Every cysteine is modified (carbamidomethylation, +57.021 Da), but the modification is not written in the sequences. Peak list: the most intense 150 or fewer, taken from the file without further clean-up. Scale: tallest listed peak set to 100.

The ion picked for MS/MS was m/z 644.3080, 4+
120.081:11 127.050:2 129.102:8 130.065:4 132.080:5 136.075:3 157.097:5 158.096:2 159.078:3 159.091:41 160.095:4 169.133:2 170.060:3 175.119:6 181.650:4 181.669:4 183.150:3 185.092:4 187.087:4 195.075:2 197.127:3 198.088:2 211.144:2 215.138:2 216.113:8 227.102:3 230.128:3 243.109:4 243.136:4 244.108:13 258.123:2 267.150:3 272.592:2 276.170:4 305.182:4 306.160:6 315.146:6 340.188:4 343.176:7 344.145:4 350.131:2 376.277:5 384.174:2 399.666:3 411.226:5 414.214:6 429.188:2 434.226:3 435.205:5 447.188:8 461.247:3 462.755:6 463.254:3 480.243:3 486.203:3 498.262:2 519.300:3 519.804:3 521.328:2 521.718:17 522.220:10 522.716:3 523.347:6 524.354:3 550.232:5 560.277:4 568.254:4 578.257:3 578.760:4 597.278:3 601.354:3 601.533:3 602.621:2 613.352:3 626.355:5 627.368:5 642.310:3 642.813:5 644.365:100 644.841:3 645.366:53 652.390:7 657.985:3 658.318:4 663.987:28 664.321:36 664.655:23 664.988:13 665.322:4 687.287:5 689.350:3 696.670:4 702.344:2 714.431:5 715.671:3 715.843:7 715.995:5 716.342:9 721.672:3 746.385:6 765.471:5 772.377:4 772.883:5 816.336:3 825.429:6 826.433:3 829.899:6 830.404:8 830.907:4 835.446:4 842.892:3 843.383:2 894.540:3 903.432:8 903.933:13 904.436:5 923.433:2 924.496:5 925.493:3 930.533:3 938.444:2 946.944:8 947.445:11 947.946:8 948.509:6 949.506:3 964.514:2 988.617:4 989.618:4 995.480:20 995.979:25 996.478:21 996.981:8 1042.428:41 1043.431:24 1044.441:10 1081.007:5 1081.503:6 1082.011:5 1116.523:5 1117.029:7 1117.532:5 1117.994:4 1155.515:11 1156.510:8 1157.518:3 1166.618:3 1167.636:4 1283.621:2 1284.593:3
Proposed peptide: VGWAGNPSFDLFKLPEEHDEMR
Assignment confidence: firm, 99%
Next best: none close
Calculated mass: 2573.2009 Da
Precursor mass error: +0.8 ppm
Backbone bonds with an ion: 18 of 21
Protein match: Probable acyl-CoA dehydrogenase FadE25 (fadE25, P9WQG1)
Species: Mycobacterium tuberculosis
Observed mass: 2573.203 Da
What each peak is: [(159.091, "immonium W"), (1042.428, "y8"), (664.321, "y16(3+)+i"), (663.987, "y16(3+)"), (995.979, "y16(2+)+i"), (1043.431, "y8+i"), (664.655, "y16(3+)+2i"), (996.478, "y16(2+)+2i"), (995.480, "y16(2+)"), (521.718, "y8(2+)"), (244.108, "int(GW)"), (664.988, "y16(3+)+3i"), (903.933, "y14(2+)+i"), (120.081, "immonium F"), (947.445, "y15(2+)+i"), (1155.515, "y9"), (1044.441, "y8+2i"), (522.220, "y8(2+)+i"), (716.342, "y11(2+)+i"), (1156.510, "y9+i"), (830.404, "y13(2+)+i"), (996.981, "y16(2+)+3i"), (129.102, "a2"), (946.944, "y15(2+)"), (447.188, "int(PSFD)"), (216.113, "int(GW-28)"), (947.946, "y15(2+)+2i"), (903.432, "y14(2+)"), (715.843, "y11(2+)"), (343.176, "b3"), (1117.029, "y19(2+)+i"), (1081.503, "y18(2+)+i"), (829.899, "y13(2+)"), (175.119, "y1"), (306.160, "y2"), (315.146, "int(GWA)"), (414.214, "b4"), (904.436, "y14(2+)+2i"), (642.813, "y10(2+)+i"), (687.287, "y5"), (1116.523, "y19(2+)"), (1117.532, "y19(2+)+2i"), (157.097, "b2"), (550.232, "y4"), (1082.011, "y18(2+)+2i"), (1081.007, "y18(2+)"), (772.883, "y12(2+)+i"), (435.205, "y3"), (276.170, "int(FK)"), (340.188, "int(LPE)"), (185.092, "int(PS)"), (160.095, "immonium W+i"), (830.907, "y13(2+)+2i"), (568.254, "b6-17"), (578.760, "y9(2+)+i"), (560.277, "int(PSFDL)"), (243.109, "int(AGN)"), (344.145, "y5(2+)"), (772.377, "y12(2+)"), (642.310, "y10(2+)"), (578.257, "y9(2+)"), (816.336, "y6"), (230.128, "int(WA-28)"), (183.150, "int(LP-28)"), (227.102, "int(PE)"), (522.716, "y8(2+)+2i"), (1157.518, "y9+2i"), (399.666, "y6-18(2+)"), (602.621, "y14(3+)"), (938.444, "y15-17(2+)"), (429.188, "int(WAGN)"), (1283.621, "y10"), (258.123, "int(WA)"), (211.144, "int(LP)")]

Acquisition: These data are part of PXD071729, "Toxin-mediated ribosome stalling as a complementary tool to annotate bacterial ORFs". This one is from Mycobacterium tuberculosis H37Rv. Enzymatic digestion was performed using trypsin. MS used: Orbitrap Eclipse.